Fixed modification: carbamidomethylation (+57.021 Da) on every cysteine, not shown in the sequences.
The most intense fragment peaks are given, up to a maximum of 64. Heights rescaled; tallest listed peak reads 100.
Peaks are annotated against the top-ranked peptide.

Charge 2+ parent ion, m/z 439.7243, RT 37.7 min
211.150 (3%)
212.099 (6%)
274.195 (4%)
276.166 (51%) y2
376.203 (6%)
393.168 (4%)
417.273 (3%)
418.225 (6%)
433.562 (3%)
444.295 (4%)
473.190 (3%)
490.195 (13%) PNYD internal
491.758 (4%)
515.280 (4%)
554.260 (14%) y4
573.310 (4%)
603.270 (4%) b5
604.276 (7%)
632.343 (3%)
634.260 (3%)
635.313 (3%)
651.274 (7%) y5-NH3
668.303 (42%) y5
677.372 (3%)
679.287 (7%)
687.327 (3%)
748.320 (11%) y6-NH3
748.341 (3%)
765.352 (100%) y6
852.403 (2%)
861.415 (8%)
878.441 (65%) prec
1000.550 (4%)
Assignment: LPNYDTR [95%]
Theoretical neutral mass: 877.4294 Da
Mass error: +5.3 ppm
Matched intensity: 76%
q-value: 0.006
Neutral mass: 877.434 Da
Order taken from the database: Y4-D5, T6-R7

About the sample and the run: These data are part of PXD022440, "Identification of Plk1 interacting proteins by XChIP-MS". Organism: Xenopus laevis. The study asks which chromatin-bound and nuclear proteins interact with Polo-like kinase 1 during unperturbed DNA replication in Xenopus egg extracts. Sperm nuclei replicated in extract for 15 or 60 minutes were cross-linked, their chromatin was sheared, and it was immunoprecipitated with anti-Plk1 or pre-immune control serum before shotgun proteomics. Digestion was done with trypsin. Tandem mass spectra were obtained on TripleTOF 4600.